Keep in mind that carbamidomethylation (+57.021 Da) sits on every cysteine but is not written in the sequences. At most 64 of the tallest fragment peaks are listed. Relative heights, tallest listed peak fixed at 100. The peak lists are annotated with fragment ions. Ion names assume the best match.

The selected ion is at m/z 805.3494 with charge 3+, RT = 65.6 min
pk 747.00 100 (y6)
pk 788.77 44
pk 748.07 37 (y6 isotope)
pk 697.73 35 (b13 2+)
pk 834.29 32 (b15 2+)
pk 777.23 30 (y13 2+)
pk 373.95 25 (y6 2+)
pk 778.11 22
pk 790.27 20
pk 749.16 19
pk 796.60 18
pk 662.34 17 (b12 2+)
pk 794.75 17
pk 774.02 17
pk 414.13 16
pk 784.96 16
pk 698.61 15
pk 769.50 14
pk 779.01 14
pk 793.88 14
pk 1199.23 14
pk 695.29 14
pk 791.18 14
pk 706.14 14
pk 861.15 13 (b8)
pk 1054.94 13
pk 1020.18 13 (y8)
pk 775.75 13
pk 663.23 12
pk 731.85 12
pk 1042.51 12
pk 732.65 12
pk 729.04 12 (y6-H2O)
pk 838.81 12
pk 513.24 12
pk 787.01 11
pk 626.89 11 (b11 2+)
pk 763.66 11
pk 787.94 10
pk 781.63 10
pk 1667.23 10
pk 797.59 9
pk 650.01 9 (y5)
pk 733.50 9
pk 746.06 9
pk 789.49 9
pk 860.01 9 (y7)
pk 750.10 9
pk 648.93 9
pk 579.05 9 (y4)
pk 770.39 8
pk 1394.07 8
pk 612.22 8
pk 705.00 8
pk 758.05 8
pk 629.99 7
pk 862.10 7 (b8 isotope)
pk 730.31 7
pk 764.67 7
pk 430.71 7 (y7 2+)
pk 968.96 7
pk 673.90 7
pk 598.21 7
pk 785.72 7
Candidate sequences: {"LGEPAETYEDFAACLPAN[Deamidated]ECR": 0.85}
Modified residues: deamidation on N18 | Elemental formula: C102H152N26O38S2 | Theoretical neutral mass: 2413.0202 Da | Neutral mass: 2413.026 Da | Residues the ladder does not order: L1-Y8, E9-F11, N18-R21

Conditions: Digestion enzyme: trypsin. The technique used to fragment the peptides was CID. Fragment masses are of low resolution, good to about 0.5 m/z.